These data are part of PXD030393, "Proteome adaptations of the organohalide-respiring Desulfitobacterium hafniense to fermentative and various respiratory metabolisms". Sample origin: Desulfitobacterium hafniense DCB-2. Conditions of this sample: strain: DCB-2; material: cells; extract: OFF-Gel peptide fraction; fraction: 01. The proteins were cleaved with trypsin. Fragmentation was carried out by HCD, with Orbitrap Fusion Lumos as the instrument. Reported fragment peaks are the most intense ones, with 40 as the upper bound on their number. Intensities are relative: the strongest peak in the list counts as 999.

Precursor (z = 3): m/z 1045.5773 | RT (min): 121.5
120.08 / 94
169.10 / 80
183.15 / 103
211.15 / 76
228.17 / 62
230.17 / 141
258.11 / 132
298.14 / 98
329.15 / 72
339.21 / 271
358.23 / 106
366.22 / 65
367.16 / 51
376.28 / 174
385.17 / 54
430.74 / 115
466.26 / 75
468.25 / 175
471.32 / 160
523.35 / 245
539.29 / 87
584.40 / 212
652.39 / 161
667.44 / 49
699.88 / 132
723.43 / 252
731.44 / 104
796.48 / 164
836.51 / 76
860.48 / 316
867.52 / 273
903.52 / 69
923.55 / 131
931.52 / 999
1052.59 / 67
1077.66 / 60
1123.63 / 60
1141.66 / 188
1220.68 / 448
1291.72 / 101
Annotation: immonium F 120.08, AP internal 169.10, PL-CO internal 183.15, PL internal 211.15, cleaved tag 230.17, QE internal 258.11, EAP internal 298.14, QEA internal 329.15, PLQ internal 339.21, b1 358.23, y1 376.28, PAES internal 385.17, PLQE internal 468.25, b2 471.32, y2 523.35, PLQEA internal 539.29, b3 584.40, y3 652.39, b4-CH4SO 667.44, y4 723.43, b4 731.44, b5-CH4SO 796.48, y5 836.51, b5 860.48, b6-CH4SO 867.52, a6 903.52, y6 923.55, b6 931.52, y7 1052.59, b8-CH4SO 1077.66, y8 1123.63, b8 1141.66, y9 1220.68, y10 1291.72
Top hit: [TMT6plex]-QILM[Oxidation]EAPLQEAFVQAPAESLAEFK[TMT6plex] (prob. 0.99)
Share of listed intensity explained: 92%
Backbone bonds with an ion: 17 of 23
Source protein: Transport permease protein (Dhaf_3239, B8G1K5)
Species: Desulfitobacterium hafniense
Measured neutral mass: 3133.710 Da